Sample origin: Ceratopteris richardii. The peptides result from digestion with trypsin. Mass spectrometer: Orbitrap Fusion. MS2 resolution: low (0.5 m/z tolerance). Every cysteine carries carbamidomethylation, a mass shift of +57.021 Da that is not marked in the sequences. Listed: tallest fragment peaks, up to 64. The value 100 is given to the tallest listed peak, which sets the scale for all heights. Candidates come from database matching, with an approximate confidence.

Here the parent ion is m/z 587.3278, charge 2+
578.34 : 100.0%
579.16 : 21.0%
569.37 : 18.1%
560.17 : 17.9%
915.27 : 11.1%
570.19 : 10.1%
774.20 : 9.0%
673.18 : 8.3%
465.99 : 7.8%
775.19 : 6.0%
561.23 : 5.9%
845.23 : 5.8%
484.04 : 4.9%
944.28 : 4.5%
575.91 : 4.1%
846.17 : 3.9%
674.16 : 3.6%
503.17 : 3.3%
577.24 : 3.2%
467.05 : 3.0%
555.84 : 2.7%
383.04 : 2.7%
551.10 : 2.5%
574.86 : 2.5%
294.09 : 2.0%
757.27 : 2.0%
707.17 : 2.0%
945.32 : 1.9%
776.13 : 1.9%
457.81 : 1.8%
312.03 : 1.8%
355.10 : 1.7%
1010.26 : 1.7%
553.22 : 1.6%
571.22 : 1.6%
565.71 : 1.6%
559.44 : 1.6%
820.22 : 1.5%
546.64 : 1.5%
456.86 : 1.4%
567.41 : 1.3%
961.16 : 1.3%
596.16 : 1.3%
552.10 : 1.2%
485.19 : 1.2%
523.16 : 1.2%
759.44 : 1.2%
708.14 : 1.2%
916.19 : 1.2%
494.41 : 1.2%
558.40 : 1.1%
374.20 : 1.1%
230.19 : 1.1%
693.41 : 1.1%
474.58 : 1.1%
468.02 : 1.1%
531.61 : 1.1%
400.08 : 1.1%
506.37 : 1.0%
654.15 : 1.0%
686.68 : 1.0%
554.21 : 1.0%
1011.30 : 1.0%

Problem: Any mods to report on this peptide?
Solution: No, none to report.

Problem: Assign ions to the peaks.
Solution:
- y4, 503.17
- y5, 560.17
- y6, 673.18
- y7, 774.20
- y8, 845.23
- y9, 944.28
- b4-17, 383.04
- b5-17, 484.04
- prec-18^2+, 578.34
- b5-17 13C, 485.19
- y5 13C, 561.23
- y6 13C, 674.16
- y8 13C, 846.17
- y9 13C, 945.32

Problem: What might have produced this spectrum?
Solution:
- QTVATIGENIK, probability 99%

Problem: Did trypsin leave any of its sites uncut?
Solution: It has none.

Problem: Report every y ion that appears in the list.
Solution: y4, y5, y6, y7, y8 and y9.

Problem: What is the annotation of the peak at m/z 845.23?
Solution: The ion y8 gives the peak at m/z 845.23; it corresponds to the last 8 residues (ATIGENIK), charge 1+.

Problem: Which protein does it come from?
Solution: Elongation factor Ts, mitochondrial (EFTS, A0A8T2V4G2), residues 253 to 263.